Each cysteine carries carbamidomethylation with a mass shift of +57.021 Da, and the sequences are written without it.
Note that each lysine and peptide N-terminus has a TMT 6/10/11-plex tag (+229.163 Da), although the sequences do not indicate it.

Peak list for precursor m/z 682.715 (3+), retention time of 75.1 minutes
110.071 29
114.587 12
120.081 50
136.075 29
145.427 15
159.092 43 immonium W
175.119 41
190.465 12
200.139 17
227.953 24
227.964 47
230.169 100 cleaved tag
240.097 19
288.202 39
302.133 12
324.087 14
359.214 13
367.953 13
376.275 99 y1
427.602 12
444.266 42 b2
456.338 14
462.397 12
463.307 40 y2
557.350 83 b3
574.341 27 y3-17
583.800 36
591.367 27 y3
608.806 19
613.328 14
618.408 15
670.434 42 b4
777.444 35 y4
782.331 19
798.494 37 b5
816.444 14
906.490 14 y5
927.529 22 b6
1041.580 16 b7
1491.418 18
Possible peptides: {"VDIIQENVEWQSK": 0.99}
Formula: C86[13C]8H150N20[15N]2O28 | Theoretical neutral mass: 2045.1199 Da | Share of listed intensity explained: 53% | Bonds covered: 11 of 12 | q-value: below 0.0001 | Species: Drosophila melanogaster | Observed mass: 2045.123 Da | Order taken from the database: V1-D2

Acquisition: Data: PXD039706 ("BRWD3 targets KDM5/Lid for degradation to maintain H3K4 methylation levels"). The specimen is from Drosophila melanogaster. Experimental condition: material: embryos; time: 18-24 h after egg laying; extract: anti-HA immunoprecipitation; mixed conditions: BRWD3-HA IP and Oregon-R control IP, 3 replicates each. The protein sample was treated with trypsin for digestion. Tandem mass spectra were obtained on Orbitrap Fusion by means of HCD fragmentation.